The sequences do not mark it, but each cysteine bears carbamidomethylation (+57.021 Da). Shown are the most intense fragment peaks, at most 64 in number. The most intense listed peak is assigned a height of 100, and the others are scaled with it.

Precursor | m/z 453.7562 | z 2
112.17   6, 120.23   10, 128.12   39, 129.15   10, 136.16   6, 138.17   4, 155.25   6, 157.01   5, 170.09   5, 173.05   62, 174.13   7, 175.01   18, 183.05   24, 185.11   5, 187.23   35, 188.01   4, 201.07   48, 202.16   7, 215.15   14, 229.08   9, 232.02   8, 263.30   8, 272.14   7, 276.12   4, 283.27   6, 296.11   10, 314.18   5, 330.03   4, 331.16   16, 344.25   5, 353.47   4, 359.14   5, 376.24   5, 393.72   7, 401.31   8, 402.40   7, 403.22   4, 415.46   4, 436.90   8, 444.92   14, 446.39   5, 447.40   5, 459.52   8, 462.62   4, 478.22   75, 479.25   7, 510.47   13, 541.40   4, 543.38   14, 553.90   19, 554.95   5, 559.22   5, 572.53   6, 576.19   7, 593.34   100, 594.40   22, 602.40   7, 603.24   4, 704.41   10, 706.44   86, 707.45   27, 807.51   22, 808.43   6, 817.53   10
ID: VTIDFVGR, very high, 99%
PTMs: none; Formula: C41H67N11O12; Explained intensity: 61%; Protein match: Trigger factor (tig, A9W5F4); Neutral mass: 905.498 Da; Residues the ladder does not order: none
Interpreted peaks:
175.01: y1
232.02: y2
331.16: y3
478.22: y4
593.34: y5
706.44: y6
807.51: y7
201.07: b2
157.01: y1-H2O
215.15: y2-NH3
183.05: b2-H2O
296.11: b3-H2O
173.05: a2
444.92: precursor-H2O++
120.23: F immonium
479.25: y4 13C
594.40: y5 13C
707.45: y6 13C
808.43: y7 13C

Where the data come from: This one is from Methylorubrum extorquens PA1. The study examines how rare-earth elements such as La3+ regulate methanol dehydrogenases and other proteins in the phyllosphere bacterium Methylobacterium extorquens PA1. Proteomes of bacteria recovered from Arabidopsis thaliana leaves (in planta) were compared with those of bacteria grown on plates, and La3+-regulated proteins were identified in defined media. Conditions of this sample: strain: PA1; material: bacterial cells; setting: in planta (Arabidopsis thaliana phyllosphere). Enzymatic digestion was performed using trypsin. These are HCD spectra acquired on Orbitrap Fusion. Fragment m/z values are accurate only to about 0.5.